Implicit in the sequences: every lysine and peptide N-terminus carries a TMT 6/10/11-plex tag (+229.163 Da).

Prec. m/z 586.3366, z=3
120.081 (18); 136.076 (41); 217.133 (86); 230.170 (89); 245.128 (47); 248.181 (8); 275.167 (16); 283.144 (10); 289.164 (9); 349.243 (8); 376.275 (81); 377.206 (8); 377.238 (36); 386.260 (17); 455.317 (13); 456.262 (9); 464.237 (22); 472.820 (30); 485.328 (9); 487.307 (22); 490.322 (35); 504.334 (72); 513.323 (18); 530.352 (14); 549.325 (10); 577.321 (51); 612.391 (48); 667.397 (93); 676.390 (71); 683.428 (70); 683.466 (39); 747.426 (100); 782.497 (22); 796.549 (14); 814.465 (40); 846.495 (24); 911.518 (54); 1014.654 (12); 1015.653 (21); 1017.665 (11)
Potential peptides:
* M[+15.9949]SLVAVPFYQK	99%
PTMs: oxidation on M1
Chemical formula: C77[13C]8H135N15[15N]2O20S
Precursor mass error: -6.8 ppm
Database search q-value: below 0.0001
Source protein: Myomesin 2 (MYOM2, F7AS17)
Position in protein: 1-11
Residues the ladder does not order: none
Ion assignments: 747.426: b5; 667.397: y3; 230.170: intact tag; 217.133: internal PF-CO; 376.275: y1; 504.334: y2; 676.390: b4; 683.428: b5-CH4SO; 911.518: y5; 577.321: b3; 612.391: b4-CH4SO; 245.128: internal PF; 136.076: immonium Y; 814.465: y4; 846.495: b6; 464.237: b2; 487.307: y2-NH3; 782.497: b6-CH4SO; 513.323: b3-CH4SO; 120.081: immonium F; 549.325: a3; 456.262: y5^2; 377.206: b1

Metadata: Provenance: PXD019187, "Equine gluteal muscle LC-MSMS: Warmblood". Sample from Equus caballus. Sample conditions: strain: Warmblood; material: gluteus medius muscle; mixed groups: myofibrillar myopathy and control horses in one TMT10 set; extract: RIPA buffer protein extract, tryptic peptides. The digestion used trypsin. Acquisition was done on Q Exactive HF.